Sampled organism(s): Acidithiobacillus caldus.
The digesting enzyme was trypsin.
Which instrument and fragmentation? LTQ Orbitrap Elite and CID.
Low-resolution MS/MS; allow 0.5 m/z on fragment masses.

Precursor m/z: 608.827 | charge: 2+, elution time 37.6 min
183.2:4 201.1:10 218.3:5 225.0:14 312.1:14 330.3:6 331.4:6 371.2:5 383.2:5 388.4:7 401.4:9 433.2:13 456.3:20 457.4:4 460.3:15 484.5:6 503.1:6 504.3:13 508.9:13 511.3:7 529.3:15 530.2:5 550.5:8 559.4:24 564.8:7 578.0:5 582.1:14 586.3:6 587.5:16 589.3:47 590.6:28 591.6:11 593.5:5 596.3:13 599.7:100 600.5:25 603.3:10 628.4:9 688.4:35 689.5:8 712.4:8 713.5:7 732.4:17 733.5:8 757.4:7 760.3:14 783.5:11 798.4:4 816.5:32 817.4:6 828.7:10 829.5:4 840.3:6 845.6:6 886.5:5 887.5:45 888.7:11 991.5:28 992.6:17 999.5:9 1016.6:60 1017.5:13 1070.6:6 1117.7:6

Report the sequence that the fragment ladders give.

Precursor m/z = 608.827, charge = 2+, neutral mass = 1215.639 Da.

The y ions, taken from the C-terminus, build up from water plus a proton (19.018):
y2 218.3: +199.3 = a gap consistent with A + K/Q
y4 460.3: +242.0 = a gap consistent with E + L/I, or K/Q + N
y5 589.3: +129.0 = E
y6 688.4: +99.1 = V
y7 816.5: +128.1 = K/Q
y8 887.5: +71.0 = A
y9 1016.6: +129.1 = E
y10 1117.7: +101.1 = T
From the final y ion to the full peptide (MH+): 98.9 = V

Take a proton (1.007) as the start and read the b series from the N-terminus:
b2 201.1: +200.1 = a gap consistent with A + E, or C + P, or L/I + S, or T + V
b3 330.3: +129.2 = E
b4 401.4: +71.1 = A
b5 529.3: +127.9 = K/Q
b6 628.4: +99.1 = V
b7 757.4: +129.0 = E
b8 886.5: +129.1 = E
b9 999.5: +113.0 = L/I
b10 1070.6: +71.1 = A
Final b -> MH+ less water: 128.0 = K/Q

The assignment is VTEAQVEEIAK, and calculation gives its mass as 1215.635 Da. These steps cannot tell L from I or K from Q.

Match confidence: high
Identified fragments:
183.2: b2-H2O
201.1: b2
218.3: y2
312.1: b3-H2O
330.3: b3
383.2: b4-H2O
401.4: b4
460.3: y4
508.9: y9^2
511.3: b5-H2O
529.3: b5
530.2: b5 iso1
550.5: y10-H2O^2
559.4: y10^2
589.3: y5
599.7: precursor-H2O^2
628.4: b6
688.4: y6
689.5: y6 iso1
757.4: b7
798.4: y7-H2O
816.5: y7
817.4: y7 iso1
886.5: b8
887.5: y8
888.7: y8 iso1
999.5: b9
1016.6: y9
1017.5: y9 iso1
1070.6: b10
1117.7: y10